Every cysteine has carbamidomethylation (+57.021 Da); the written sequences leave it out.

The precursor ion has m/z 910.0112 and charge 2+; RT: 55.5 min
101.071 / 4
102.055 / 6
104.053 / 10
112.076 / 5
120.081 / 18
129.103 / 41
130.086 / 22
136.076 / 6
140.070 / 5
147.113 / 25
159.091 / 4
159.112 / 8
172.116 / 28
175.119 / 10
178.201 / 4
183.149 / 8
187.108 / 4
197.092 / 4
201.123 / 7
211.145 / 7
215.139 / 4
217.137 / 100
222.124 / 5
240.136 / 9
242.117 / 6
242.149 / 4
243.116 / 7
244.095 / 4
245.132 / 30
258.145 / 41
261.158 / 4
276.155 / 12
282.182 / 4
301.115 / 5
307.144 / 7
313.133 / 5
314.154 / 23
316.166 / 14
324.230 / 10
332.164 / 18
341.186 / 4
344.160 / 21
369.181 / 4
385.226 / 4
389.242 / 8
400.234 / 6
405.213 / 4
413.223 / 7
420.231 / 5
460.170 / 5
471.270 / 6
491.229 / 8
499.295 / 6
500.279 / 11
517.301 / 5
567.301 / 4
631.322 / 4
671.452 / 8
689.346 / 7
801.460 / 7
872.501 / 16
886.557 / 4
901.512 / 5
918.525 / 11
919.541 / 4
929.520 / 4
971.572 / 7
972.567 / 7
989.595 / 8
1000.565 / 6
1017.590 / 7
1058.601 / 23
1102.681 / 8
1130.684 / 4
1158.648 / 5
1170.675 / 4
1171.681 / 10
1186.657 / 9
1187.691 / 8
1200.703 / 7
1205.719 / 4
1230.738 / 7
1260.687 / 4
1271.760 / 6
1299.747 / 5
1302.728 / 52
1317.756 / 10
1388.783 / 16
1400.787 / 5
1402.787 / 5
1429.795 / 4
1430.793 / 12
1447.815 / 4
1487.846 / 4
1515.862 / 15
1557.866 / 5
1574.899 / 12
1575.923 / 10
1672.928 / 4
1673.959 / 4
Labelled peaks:
| m/z | ion |
|---|---|
| 101.071 | Q immonium |
| 102.055 | E immonium |
| 104.053 | M immonium |
| 120.081 | F immonium |
| 129.103 | y1-18 |
| 130.086 | y1-17 |
| 147.113 | y1 |
| 159.112 | int. SV-28 |
| 187.108 | int. SV |
| 201.123 | int. IS |
| 217.137 | a2 |
| 242.149 | int. QL |
| 244.095 | int. DQ |
| 245.132 | b2 |
| 258.145 | y2-18 |
| 261.158 | int. FL |
| 276.155 | y2 |
| 301.115 | int. GDQ |
| 314.154 | b3-18 |
| 332.164 | b3 |
| 389.242 | y3 |
| 405.213 | int. SVAF |
| 413.223 | b4-18 |
| 499.295 | y4-18 |
| 500.279 | y4-17 |
| 517.301 | y4 |
| 631.322 | b6-18 |
| 689.346 | y6 |
| 901.512 | y8 |
| 918.525 | b8 |
| 989.595 | a9 |
| 1000.565 | b9-17 |
| 1017.590 | b9 |
| 1102.681 | a10 |
| 1130.684 | b10 |
| 1170.675 | y10 |
| 1187.691 | b11 |
| 1299.747 | y11-18 |
| 1302.728 | b12 |
| 1317.756 | y11 |
| 1388.783 | y12 |
| 1402.787 | a13 |
| 1430.793 | b13 |
| 1487.846 | y13 |
| 1557.866 | y14-17 |
| 1574.899 | y14 |
| 1672.928 | b15 |
Putative IDs:
  MISVAFLRVIGDQLEK 0.99
Modified residues: none | Molecular formula: C82H139N21O23S | Theoretical neutral mass: 1818.0073 Da | Intensity explained: 61% | Neutral mass: 1818.008 Da | Order not shown by the fragments: M1-I2, L7-R8

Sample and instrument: Sample conditions: run type: standard. The technique used to fragment the peptides was HCD. Sample: chemically synthesised peptides.